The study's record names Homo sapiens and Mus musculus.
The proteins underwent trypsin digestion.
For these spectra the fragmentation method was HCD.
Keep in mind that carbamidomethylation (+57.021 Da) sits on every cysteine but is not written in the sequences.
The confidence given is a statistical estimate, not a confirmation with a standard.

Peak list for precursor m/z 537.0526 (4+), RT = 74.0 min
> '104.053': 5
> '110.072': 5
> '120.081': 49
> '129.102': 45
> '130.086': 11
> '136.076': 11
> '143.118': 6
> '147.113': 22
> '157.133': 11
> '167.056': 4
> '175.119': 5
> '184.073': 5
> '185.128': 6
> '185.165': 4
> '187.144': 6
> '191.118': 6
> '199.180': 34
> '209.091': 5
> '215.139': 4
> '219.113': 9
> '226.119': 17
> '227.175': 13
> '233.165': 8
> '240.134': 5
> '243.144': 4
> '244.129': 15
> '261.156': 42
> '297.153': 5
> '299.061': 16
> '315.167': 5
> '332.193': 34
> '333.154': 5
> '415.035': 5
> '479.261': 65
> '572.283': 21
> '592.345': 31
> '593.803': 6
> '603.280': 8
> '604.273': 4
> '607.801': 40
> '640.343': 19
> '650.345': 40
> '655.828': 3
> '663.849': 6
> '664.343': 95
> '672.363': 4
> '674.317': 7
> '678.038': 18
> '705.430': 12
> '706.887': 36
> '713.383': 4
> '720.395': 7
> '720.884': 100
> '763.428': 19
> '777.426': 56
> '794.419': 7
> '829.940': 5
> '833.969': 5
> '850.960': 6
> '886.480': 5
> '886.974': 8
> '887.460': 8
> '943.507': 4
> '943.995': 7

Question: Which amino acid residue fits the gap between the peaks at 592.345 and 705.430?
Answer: Observed 113.085, residue mass 113.084, matched to leucine or isoleucine (L/I).

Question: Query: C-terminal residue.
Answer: That is lysine (K).

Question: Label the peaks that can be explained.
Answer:
y(1)	147.113
y(2)	261.156
y(3)	332.193
y(4)	479.261
y(4)^2	240.134
y(5)	592.345
y(6)	705.430
y(16)^3	640.343
y(17)^3	678.038
b(2)	227.175
b(9)^2	572.283
b(10)^2	607.801
b(11)^2	664.343
b(12)^2	720.884
b(13)^2	777.426
b(14)^2	833.969
y(1)-18	129.102
y(1)-17	130.086
y(2)-18	243.144
y(2)-17	244.129
y(3)-17	315.167
b(11)-17^2	655.828
a(2)	199.180
AI-28 internal	157.133
AI internal	185.128
FA-28 internal	191.118
FA internal	219.113
FAN internal	333.154
immonium M	104.053
immonium F	120.081

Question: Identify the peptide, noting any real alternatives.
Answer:
- IINDREMRDAIILIFANK (near certain)

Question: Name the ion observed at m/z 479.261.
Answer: The annotation at m/z 479.261 is y(4), which stands for the last 4 residues (FANK), charge 1+.

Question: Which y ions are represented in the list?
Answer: y1, y2, y3, y4, y5, y6, y16 and y17.